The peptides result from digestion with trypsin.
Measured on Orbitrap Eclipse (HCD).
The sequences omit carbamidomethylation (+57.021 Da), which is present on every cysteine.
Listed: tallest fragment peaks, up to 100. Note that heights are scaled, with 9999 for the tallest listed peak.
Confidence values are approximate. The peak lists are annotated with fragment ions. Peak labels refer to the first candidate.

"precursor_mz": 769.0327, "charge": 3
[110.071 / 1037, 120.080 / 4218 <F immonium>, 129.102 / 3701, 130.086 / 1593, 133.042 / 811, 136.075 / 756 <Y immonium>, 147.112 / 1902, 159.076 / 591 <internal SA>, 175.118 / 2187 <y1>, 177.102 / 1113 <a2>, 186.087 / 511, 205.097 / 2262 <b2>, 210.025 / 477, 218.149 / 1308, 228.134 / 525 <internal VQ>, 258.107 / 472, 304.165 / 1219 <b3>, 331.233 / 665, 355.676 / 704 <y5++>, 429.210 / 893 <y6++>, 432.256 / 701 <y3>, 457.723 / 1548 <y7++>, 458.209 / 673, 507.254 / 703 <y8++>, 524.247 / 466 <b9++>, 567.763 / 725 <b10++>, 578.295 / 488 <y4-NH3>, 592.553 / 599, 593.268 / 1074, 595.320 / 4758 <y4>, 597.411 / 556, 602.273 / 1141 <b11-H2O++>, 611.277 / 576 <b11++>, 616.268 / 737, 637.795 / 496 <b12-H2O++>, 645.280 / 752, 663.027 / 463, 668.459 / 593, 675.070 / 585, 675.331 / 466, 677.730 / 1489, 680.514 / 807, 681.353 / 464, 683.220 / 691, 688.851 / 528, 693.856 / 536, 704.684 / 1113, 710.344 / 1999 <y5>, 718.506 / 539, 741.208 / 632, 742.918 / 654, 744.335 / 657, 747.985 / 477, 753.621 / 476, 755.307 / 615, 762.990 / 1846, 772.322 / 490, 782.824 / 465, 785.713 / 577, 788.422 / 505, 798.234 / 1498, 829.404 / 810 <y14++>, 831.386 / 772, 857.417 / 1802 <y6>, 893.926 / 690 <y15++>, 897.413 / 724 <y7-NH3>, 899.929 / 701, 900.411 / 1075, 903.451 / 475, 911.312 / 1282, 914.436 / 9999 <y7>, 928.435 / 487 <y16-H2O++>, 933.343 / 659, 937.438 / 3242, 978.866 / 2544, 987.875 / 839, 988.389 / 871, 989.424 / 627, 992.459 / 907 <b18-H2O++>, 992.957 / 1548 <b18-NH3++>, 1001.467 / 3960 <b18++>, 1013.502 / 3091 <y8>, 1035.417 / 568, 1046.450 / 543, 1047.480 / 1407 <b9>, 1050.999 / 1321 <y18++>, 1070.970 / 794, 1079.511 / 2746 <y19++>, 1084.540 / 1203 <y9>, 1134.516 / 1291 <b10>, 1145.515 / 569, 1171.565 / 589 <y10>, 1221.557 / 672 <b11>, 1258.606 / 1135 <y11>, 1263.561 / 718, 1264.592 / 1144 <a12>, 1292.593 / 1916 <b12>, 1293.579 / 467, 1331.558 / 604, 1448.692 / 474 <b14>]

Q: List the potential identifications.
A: FGVQSERQDSSAVGFDYKER
Probability correct: 99%

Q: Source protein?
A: Src substrate cortactin (Cttn, Q60598), residues 273 to 292.

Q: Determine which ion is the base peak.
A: The peak at m/z 914.436 is assigned to y7, which represents the last 7 residues (GFDYKER), charge 1+.

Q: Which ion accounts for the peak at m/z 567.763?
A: Identity of m/z 567.763: b10++ - the first 10 residues (FGVQSERQDS), charge 2+.